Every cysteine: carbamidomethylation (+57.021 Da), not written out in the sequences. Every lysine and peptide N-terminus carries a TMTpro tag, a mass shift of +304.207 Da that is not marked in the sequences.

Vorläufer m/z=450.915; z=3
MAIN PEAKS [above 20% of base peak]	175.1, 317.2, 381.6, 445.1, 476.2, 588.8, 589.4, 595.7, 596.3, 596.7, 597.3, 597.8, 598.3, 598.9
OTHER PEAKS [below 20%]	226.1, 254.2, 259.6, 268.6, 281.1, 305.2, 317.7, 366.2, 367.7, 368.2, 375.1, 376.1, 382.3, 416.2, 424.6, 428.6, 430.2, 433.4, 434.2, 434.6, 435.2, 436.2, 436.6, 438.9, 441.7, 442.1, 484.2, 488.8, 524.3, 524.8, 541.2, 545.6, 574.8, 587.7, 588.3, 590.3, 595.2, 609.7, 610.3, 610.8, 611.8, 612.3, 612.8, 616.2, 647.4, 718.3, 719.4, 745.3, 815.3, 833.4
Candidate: GRDELTAER, 99%
Backbone bonds with an ion: 7 of 8; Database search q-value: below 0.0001; Observed mass: 1349.723 Da
Annotation: {"588.8": "b(8)++", "589.4": "y(5)", "445.1": "p-H2O+++", "381.6": "b(4)++", "317.2": "b(3)++", "175.1": "y(1)", "476.2": "y(4)", "524.3": "b(7)++", "375.1": "y(3)", "718.3": "y(6)", "488.8": "b(6)++", "259.6": "b(2)++", "815.3": "y(7)-H2O", "590.3": "y(5) isotope", "719.4": "y(6) isotope", "376.1": "y(3) isotope", "833.4": "y(7)"}

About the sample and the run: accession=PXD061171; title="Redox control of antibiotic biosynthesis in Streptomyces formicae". The sample is from Streptomyces formicae. Sample conditions: material: whole-cell biomass; medium: SFM agar; time: 5 days growth. Proteins were subjected to digestion with trypsin. The fragmentation method was CID, and the measurements were made on Orbitrap Eclipse. Fragment tolerance: 0.5 m/z.